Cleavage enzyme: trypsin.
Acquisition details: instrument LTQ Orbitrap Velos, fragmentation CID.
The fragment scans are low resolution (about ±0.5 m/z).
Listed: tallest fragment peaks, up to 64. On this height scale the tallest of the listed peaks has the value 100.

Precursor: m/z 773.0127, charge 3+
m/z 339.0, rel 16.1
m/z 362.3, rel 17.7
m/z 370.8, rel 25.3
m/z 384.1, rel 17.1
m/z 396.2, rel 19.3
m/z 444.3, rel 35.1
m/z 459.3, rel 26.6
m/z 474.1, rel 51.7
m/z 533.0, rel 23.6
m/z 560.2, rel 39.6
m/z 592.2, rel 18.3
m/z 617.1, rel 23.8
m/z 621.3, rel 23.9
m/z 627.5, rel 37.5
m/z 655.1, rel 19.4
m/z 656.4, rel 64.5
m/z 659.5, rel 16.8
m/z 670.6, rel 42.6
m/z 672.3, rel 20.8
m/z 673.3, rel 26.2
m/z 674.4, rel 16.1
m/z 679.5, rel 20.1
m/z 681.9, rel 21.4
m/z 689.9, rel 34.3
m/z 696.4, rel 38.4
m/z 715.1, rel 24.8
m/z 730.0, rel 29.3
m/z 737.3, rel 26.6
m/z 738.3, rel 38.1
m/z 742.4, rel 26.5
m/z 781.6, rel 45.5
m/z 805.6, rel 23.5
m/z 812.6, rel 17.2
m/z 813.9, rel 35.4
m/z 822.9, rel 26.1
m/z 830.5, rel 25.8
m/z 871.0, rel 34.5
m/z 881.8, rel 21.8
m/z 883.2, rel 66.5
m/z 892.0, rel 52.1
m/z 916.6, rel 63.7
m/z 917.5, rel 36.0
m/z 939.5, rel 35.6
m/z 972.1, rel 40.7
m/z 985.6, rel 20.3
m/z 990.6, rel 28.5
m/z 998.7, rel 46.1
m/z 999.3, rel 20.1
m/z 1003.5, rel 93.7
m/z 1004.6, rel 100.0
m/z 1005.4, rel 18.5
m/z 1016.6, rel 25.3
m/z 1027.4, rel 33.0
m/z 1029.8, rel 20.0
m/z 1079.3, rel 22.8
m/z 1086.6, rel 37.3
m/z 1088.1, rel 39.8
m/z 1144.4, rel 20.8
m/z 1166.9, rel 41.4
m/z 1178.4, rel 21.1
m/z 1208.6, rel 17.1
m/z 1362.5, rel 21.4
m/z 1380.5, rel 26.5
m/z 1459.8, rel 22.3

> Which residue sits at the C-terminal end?
Lysine (K)

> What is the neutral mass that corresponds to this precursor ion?
Neutral mass = 3 × (m/z − 1.00728) = 2316.016 Da.

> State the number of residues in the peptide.
The peptide is 20 residues long.

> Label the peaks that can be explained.
560.2 y4+ | 673.3 y5+ +I | 916.6 y7+ +GW | 1003.5 y8+ +S | 1166.9 y9+ +Y | 892.0 y15++ | 972.1 y16++ +C[Carbamidomethyl] | 1029.8 y17++ +D | 592.2 b6+ | 730.0 b14++ | 822.9 b15++ +W | 1004.6 b18++ +ISY | 985.6 y8-H2O+ | 813.9 b15-H2O++ | 621.3 a7+ | 917.5 y7+ isotope

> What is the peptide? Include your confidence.
1. GSDDC[Carbamidomethyl]GGFLKNYSGWISYYK | 0.99

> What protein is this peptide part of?
Seminal plasma sperm motility inhibitor (SPMI, Q28920), residues 26 to 45; number of other genes with the same peptide: 13.

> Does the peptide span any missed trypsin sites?
Uncut after K10; total 1.

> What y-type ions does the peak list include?
y4, y5, y7, y8, y9, y15, y16 and y17.